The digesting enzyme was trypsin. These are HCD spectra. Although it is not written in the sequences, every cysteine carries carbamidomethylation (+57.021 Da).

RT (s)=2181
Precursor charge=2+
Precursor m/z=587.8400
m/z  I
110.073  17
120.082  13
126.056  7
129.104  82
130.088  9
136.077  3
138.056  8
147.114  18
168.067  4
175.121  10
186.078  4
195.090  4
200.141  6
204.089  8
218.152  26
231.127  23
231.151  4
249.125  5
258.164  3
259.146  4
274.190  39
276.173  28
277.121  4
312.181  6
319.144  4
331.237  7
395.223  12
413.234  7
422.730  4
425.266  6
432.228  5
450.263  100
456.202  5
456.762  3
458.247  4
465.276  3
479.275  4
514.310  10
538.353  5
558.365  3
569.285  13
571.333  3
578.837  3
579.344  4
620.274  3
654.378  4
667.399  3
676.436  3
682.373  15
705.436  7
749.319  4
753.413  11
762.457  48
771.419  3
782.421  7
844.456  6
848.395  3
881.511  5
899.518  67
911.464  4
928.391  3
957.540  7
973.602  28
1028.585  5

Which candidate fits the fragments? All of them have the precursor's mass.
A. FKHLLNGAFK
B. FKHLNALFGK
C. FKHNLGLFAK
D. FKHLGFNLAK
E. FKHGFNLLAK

Answer: E

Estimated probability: 90%
Matched peaks: imm(H) 110.07; imm(F) 120.08; y1-H2O 129.10; y1-NH3 130.09; y1 147.11; internal-HG 195.09; y2-H2O 200.14; y2 218.15; b2-H2O 258.16; b2-NH3 259.15; b2 276.17; internal-GFN 319.14; y3 331.24; b3-H2O 395.22; b3 413.23; b7^2 422.73; internal-GFNL 432.23; y8^2 450.26; internal-HGFN 456.20; b8^2 479.28; y9^2 514.31; y5 558.37; parent-H2O^2 578.84; parent-H2O^2 isotope 579.34; y6 705.44; y7 762.46; b7 844.46; y8 899.52; b8 957.54; b9 1028.59